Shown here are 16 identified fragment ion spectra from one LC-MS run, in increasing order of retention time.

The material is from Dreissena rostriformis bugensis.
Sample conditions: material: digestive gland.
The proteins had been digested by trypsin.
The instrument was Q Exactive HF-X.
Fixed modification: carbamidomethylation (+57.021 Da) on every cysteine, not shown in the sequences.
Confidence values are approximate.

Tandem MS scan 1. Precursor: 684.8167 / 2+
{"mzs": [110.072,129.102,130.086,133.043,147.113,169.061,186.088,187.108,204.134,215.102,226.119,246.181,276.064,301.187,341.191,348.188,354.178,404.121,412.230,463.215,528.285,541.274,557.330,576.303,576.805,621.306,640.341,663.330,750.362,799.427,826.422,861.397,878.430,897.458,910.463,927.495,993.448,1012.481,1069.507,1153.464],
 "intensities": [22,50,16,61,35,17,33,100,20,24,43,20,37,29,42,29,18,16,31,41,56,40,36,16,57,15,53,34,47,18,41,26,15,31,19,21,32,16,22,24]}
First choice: ANNGDAWVEAHGK
Posterior probability: 99%
Bond coverage: 11 of 12; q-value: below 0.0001; Order taken from the database: A1-N2
Fragment annotation: 110.072 -> H immonium, 129.102 -> y1-H2O, 130.086 -> y1-NH3, 147.113 -> y1, 169.061 -> b2-NH3, 186.088 -> b2, 187.108 -> y2-NH3, 204.134 -> y2, 341.191 -> y3, 412.230 -> y4, 541.274 -> y5, 640.341 -> y6, 826.422 -> y7, 897.458 -> y8, 1012.481 -> y9, 1069.507 -> y10

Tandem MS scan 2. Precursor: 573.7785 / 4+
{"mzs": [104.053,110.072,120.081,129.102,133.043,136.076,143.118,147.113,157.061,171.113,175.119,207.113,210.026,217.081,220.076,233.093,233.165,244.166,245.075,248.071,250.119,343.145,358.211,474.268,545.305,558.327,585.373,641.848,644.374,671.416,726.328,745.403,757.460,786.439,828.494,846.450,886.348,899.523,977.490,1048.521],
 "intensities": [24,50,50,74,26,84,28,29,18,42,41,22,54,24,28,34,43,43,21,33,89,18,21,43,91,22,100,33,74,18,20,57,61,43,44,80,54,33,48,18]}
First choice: NYDEGTSDKPYGHALVAGIER
Posterior probability: 90%
Bond coverage: 7 of 20; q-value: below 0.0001; Order taken from the database: N1-K9, P10-H13, G18-E20
Fragment annotation: 110.072 -> H immonium, 136.076 -> Y immonium, 175.119 -> y1, 250.119 -> a2, 474.268 -> y4, 545.305 -> y5, 641.848 -> y12++, 644.374 -> y6, 757.460 -> y7, 828.494 -> y8

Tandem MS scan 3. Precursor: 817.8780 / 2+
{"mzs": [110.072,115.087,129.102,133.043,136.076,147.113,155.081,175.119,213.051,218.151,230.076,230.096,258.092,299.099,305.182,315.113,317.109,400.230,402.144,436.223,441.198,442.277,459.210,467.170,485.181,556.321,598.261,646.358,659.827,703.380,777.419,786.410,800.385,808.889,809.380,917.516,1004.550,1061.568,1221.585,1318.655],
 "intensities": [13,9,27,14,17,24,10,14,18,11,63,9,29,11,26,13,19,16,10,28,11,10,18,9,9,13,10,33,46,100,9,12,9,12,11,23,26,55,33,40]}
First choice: NDSPCGSTIGPIMSAK
Posterior probability: 99%
Bond coverage: 12 of 15; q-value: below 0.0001; Order taken from the database: N1-D2, T8-I9, P11-I12
Fragment annotation: 129.102 -> y1-H2O, 133.043 -> C(cam) immonium, 147.113 -> y1, 155.081 -> internal-GP, 213.051 -> b2-NH3, 218.151 -> y2, 230.076 -> b2, 230.096 -> internal-PC-CO, 258.092 -> internal-PC, 299.099 -> b3-H2O, 305.182 -> y3, 315.113 -> internal-PCG, 317.109 -> b3, 400.230 -> y8-NH3++, 402.144 -> internal-SPCG, 436.223 -> y4, 646.358 -> y6, 659.827 -> y13++, 703.380 -> y7, 809.380 -> p-NH3++, 917.516 -> y9, 1004.550 -> y10, 1061.568 -> y11, 1221.585 -> y12, 1318.655 -> y13

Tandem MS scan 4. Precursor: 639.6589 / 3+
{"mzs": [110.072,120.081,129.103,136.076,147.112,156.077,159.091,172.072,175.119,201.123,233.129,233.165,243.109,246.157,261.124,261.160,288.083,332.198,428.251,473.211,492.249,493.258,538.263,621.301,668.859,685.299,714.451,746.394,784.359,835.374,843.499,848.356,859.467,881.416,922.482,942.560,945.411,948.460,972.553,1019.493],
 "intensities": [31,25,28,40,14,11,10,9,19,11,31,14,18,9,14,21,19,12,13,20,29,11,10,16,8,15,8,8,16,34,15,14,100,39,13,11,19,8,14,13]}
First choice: ITRPLYDIPYM(ox)YEAR
Posterior probability: 99%
Bond coverage: 7 of 14; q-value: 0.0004; Order taken from the database: I1-D7, Y12-E13
Fragment annotation: 136.076 -> Y immonium, 175.119 -> y1, 246.157 -> y2, 261.124 -> y4-NH3++, 473.211 -> y7++, 538.263 -> y4, 621.301 -> y5-CH4SO, 685.299 -> y5, 784.359 -> y6-CH4SO, 848.356 -> y6, 859.467 -> b7, 881.416 -> y7-CH4SO, 945.411 -> y7, 972.553 -> b8

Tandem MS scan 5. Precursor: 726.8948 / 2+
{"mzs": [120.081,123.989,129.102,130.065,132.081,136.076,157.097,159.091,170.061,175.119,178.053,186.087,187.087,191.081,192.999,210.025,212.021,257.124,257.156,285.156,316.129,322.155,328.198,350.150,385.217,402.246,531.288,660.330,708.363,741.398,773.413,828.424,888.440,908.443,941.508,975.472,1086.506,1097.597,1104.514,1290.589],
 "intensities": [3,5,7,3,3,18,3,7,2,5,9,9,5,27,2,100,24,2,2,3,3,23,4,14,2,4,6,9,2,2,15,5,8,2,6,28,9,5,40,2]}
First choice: GVAGAGVLSGFDKFK
Posterior probability: 90%
Bond coverage: 6 of 14; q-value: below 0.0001; Order taken from the database: G1-V2, A3-G4, G6-V7, G10-K15
Fragment annotation: 120.081 -> F immonium, 129.102 -> a2, 157.097 -> b2, 285.156 -> b4, 741.398 -> y6, 828.424 -> y7, 941.508 -> y8, 1097.597 -> y10

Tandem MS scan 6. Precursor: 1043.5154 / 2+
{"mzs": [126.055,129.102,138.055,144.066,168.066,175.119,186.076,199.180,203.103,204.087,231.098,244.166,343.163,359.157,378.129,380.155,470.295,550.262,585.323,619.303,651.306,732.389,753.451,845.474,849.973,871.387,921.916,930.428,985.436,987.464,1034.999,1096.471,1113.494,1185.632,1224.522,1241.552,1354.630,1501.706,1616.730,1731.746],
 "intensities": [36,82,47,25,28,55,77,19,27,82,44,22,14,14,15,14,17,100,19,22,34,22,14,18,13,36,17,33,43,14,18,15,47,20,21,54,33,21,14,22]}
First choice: LLKDDFLQQNGYTPYDR
Posterior probability: 99%
Bond coverage: 12 of 16; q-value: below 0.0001; Order taken from the database: G11-Y12, P14-D16
Fragment annotation: 175.119 -> y1, 199.180 -> a2, 359.157 -> internal-KDD, 378.129 -> internal-DDF, 470.295 -> b4, 550.262 -> y4, 585.323 -> b5, 651.306 -> y5, 732.389 -> b6, 845.474 -> b7, 871.387 -> y7, 921.916 -> y15-NH3++, 930.428 -> y15++, 985.436 -> y8, 1034.999 -> p-NH3++, 1096.471 -> y9-NH3, 1113.494 -> y9, 1224.522 -> y10-NH3, 1241.552 -> y10, 1354.630 -> y11, 1501.706 -> y12, 1616.730 -> y13, 1731.746 -> y14

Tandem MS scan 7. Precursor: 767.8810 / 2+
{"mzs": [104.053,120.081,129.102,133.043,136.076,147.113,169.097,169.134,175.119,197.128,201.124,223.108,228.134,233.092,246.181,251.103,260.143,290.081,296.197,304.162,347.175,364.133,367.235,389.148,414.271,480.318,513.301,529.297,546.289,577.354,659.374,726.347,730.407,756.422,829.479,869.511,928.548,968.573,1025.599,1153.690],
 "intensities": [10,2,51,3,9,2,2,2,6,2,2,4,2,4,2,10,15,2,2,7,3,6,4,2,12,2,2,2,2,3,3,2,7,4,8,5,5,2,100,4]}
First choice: GGYCEVINLDPAVK
Posterior probability: 90%
Bond coverage: 7 of 13; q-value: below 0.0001; Order taken from the database: G1-E5, N8-L9, P11-A12
Fragment annotation: 129.102 -> y1-H2O, 133.043 -> C(cam) immonium, 136.076 -> Y immonium, 147.113 -> y1, 246.181 -> y2, 414.271 -> y4, 529.297 -> y5, 756.422 -> y7, 869.511 -> y8, 968.573 -> y9

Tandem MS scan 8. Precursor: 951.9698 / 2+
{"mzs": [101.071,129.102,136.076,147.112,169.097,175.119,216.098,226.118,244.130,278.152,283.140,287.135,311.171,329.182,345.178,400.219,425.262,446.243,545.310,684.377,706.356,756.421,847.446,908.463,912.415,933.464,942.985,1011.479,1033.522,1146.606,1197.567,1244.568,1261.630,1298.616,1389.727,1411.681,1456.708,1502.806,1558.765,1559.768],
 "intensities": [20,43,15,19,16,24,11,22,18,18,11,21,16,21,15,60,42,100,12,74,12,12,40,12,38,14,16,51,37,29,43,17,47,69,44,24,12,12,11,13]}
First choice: DKTFLTWVNEEDHLR
Posterior probability: 98%
Bond coverage: 9 of 14; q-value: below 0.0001; Order taken from the database: D1-K2, N9-D12, H13-L14
Fragment annotation: 175.119 -> y1, 226.118 -> b2-H2O, 244.130 -> b2, 345.178 -> b3, 425.262 -> y3, 706.356 -> y11++, 912.415 -> y7, 1011.479 -> y8, 1197.567 -> y9, 1298.616 -> y10, 1411.681 -> y11, 1558.765 -> y12, 1559.768 -> y12 isotope
Apparently also in the isolation window: ISQAIKDLWYPQIGNR, 2+, precursor 951.51. Ions: 329.182 -> b3, 400.219 -> b4, 684.377 -> y6, 756.421 -> b7, 847.446 -> y7, 1033.522 -> y8, 1146.606 -> y9, 1261.630 -> y10, 1389.727 -> y11, 1502.806 -> y12

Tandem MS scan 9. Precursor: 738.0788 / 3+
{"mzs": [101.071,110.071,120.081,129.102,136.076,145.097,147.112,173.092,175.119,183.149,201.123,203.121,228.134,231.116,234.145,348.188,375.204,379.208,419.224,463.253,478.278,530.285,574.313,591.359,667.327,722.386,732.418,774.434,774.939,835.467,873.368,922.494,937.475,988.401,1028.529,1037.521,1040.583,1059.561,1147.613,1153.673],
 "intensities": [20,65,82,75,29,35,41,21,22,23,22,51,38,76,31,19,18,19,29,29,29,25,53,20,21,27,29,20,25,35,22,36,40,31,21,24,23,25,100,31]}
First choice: KGPFLNVLNGIHSLGFVANSK
Posterior probability: 99%
Bond coverage: 10 of 20; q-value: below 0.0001; Order taken from the database: K1-G10, F16-V17
Fragment annotation: 110.071 -> H immonium, 120.081 -> F immonium, 129.102 -> y1-H2O, 147.112 -> y1, 234.145 -> y2, 348.188 -> y3, 375.204 -> internal-FLN, 419.224 -> y4, 530.285 -> y10++, 722.386 -> y7, 774.434 -> b15++, 774.939 -> b15++ isotope, 835.467 -> y8, 922.494 -> y9, 1040.583 -> b10, 1059.561 -> y10, 1153.673 -> b11

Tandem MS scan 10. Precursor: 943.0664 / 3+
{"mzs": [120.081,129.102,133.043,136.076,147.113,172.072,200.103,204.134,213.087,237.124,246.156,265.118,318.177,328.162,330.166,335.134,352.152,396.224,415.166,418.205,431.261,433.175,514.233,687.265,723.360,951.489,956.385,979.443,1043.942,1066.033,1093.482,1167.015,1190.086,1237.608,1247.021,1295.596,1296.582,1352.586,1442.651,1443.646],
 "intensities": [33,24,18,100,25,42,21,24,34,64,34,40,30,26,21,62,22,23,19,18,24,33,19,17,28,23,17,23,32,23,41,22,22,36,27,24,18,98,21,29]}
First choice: NGYCFVEFDDDRDADDAVYELNGK
Posterior probability: 90%
Bond coverage: 10 of 23; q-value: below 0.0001; Order taken from the database: N1-G2, E7-V18, Y19-E20
Fragment annotation: 120.081 -> F immonium, 129.102 -> y1-H2O, 133.043 -> C(cam) immonium, 136.076 -> Y immonium, 147.113 -> y1, 172.072 -> b2, 204.134 -> y2, 318.177 -> y3, 335.134 -> b3, 431.261 -> y4, 723.360 -> y6, 1043.942 -> y18++, 1093.482 -> y19++, 1167.015 -> y20++, 1247.021 -> y21++

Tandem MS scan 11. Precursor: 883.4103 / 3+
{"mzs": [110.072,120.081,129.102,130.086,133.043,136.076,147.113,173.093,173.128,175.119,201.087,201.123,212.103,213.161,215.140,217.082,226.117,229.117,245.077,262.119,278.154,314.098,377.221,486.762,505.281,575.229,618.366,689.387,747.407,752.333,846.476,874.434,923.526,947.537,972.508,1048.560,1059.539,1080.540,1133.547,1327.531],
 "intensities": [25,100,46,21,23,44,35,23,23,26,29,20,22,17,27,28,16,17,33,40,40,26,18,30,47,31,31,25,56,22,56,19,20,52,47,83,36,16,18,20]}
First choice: EAFNMFDKDGDGCITTVELGAVMK
Posterior probability: 90%
Bond coverage: 10 of 23; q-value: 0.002; Order taken from the database: E1-A2, F3-G12, C13-I14, G20-A21
Fragment annotation: 120.081 -> F immonium, 129.102 -> y1-H2O, 130.086 -> y1-NH3, 133.043 -> C(cam) immonium, 147.113 -> y1, 173.093 -> a2, 173.128 -> internal-TV-CO, 201.087 -> b2, 201.123 -> internal-TV, 215.140 -> internal-IT, 229.117 -> internal-VE, 262.119 -> internal-FN, 278.154 -> y2, 377.221 -> y3, 505.281 -> y5, 575.229 -> b5-H2O, 618.366 -> y6, 747.407 -> y7, 846.476 -> y8, 1048.560 -> y10, 1327.531 -> b12

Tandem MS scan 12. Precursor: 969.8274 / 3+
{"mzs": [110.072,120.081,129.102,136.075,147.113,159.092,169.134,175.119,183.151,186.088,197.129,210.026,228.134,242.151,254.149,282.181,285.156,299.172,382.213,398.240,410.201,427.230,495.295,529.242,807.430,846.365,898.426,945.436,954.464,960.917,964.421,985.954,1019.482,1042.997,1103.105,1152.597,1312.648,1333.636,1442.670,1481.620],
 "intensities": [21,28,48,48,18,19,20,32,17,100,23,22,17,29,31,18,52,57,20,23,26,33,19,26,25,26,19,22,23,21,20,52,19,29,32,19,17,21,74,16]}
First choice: ANLQIGNILPVGQM(ox)PEGTIVCCLEHK
Posterior probability: 90%
Bond coverage: 8 of 25; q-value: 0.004; Order taken from the database: A1-N2, I5-L9, P10-M14, P15-I19, C21-H25
Fragment annotation: 110.072 -> H immonium, 129.102 -> y1-H2O, 147.113 -> y1, 186.088 -> b2, 254.149 -> internal-PVG, 285.156 -> internal-IGN, 299.172 -> b3, 382.213 -> internal-PVGQ, 398.240 -> internal-IGNI, 410.201 -> b4-NH3, 427.230 -> b4, 529.242 -> internal-PVGQM(ox), 807.430 -> b8-NH3, 846.365 -> y6, 945.436 -> y7, 985.954 -> y17++, 1442.670 -> y12

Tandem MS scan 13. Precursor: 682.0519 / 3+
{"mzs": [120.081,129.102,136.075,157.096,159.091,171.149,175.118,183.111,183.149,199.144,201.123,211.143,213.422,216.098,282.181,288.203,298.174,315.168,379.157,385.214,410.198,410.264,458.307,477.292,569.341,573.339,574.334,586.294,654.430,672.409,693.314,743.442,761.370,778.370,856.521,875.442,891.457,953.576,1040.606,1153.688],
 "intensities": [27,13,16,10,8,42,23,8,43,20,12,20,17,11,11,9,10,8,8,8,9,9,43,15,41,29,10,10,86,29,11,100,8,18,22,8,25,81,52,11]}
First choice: VVSQYSNILSPIAVDAVLR
Posterior probability: 99%
Bond coverage: 12 of 18; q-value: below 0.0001; Order taken from the database: S3-N7, A16-V17
Fragment annotation: 136.075 -> Y immonium, 171.149 -> a2, 175.118 -> y1, 183.111 -> internal-LS-H2O, 183.149 -> internal-PI-CO, 199.144 -> b2, 201.123 -> internal-LS, 211.143 -> internal-PI, 216.098 -> internal-SQ, 282.181 -> internal-PIA, 288.203 -> y2, 298.174 -> internal-LSP, 315.168 -> internal-VSQ, 458.307 -> y4, 477.292 -> y9++, 573.339 -> y5, 672.409 -> y6, 743.442 -> y7, 778.370 -> b7, 856.521 -> y8, 891.457 -> b8, 953.576 -> y9, 1040.606 -> y10, 1153.688 -> y11

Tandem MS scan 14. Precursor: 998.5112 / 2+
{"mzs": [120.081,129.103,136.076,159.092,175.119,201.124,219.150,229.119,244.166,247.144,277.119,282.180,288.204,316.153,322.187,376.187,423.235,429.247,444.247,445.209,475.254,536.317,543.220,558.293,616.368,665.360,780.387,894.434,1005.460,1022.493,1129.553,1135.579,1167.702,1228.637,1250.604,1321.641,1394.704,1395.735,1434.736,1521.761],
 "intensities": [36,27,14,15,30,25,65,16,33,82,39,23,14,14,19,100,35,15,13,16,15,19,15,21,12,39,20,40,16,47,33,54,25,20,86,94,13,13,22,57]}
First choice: VFEVSLADLQNDEITFR
Posterior probability: 90%
Bond coverage: 15 of 16; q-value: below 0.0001; Order taken from the database: V1-F2
Fragment annotation: 120.081 -> F immonium, 175.119 -> y1, 201.124 -> internal-SL, 219.150 -> a2, 229.119 -> internal-EV, 247.144 -> b2, 277.119 -> internal-FE, 316.153 -> internal-EVS, 322.187 -> y2, 376.187 -> b3, 423.235 -> y3, 475.254 -> b4, 536.317 -> y4, 665.360 -> y5, 780.387 -> y6, 894.434 -> y7, 1005.460 -> y8-NH3, 1022.493 -> y8, 1135.579 -> y9, 1250.604 -> y10, 1321.641 -> y11, 1434.736 -> y12, 1521.761 -> y13

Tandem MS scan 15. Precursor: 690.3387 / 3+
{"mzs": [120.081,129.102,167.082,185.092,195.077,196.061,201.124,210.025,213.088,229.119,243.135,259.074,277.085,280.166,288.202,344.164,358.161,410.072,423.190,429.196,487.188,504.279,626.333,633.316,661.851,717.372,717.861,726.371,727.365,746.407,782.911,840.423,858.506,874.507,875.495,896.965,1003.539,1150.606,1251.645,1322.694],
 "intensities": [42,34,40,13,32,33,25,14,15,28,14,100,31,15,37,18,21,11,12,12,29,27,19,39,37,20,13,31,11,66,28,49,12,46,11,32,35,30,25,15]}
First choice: EM(ox)IDLEATFEKIESELR
Posterior probability: 99%
Bond coverage: 13 of 16; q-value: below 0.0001; Order taken from the database: E1-M2, S14-E15, L16-R17
Fragment annotation: 120.081 -> F immonium, 201.124 -> internal-ID-CO, 213.088 -> b2-CH4SO, 229.119 -> internal-ID, 243.135 -> internal-LE, 259.074 -> b2-H2O, 277.085 -> b2, 288.202 -> y2, 358.161 -> internal-DLE, 429.196 -> internal-DLEA, 487.188 -> b4-H2O, 504.279 -> y4, 626.333 -> y10++, 633.316 -> y5, 661.851 -> y11++, 717.372 -> y12-H2O++, 717.861 -> y12-NH3++, 726.371 -> y12++, 746.407 -> y6, 782.911 -> y13++, 840.423 -> y14++, 874.507 -> y7, 896.965 -> y15++, 1003.539 -> y8, 1150.606 -> y9, 1251.645 -> y10, 1322.694 -> y11

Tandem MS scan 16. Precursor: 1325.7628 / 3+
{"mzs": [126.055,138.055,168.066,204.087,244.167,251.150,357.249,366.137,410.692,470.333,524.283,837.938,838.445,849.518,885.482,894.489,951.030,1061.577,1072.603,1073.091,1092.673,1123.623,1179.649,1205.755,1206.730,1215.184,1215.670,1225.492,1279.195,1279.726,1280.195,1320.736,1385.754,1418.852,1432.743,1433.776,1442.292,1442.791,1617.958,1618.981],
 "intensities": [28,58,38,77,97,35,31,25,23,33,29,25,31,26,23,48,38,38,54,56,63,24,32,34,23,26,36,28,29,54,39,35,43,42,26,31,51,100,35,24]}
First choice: HLQLAIRNDEELNKLLSGVTIAQGGVLPNIQAVLLPK
Posterior probability: 90%
Bond coverage: 15 of 36; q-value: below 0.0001; Order taken from the database: H1-L2, Q3-D9, E10-L12, N13-K14, S17-V19, T20-I21, G24-V26, P28-V33, P36-K37
Fragment annotation: 244.167 -> y2, 251.150 -> b2, 357.249 -> y3, 470.333 -> y4, 524.283 -> internal-PNIQA, 837.938 -> b14++, 838.445 -> b14++ isotope, 885.482 -> b15-H2O++, 894.489 -> b15++, 951.030 -> b16++, 1061.577 -> b9, 1072.603 -> b19++, 1092.673 -> y10, 1179.649 -> b21++, 1205.755 -> y11, 1206.730 -> y24-NH3++, 1215.184 -> b22++, 1279.195 -> b23++, 1385.754 -> b26++, 1418.852 -> y14, 1432.743 -> b12, 1433.776 -> b27-NH3++, 1442.292 -> b27++, 1442.791 -> b27++ isotope, 1617.958 -> y16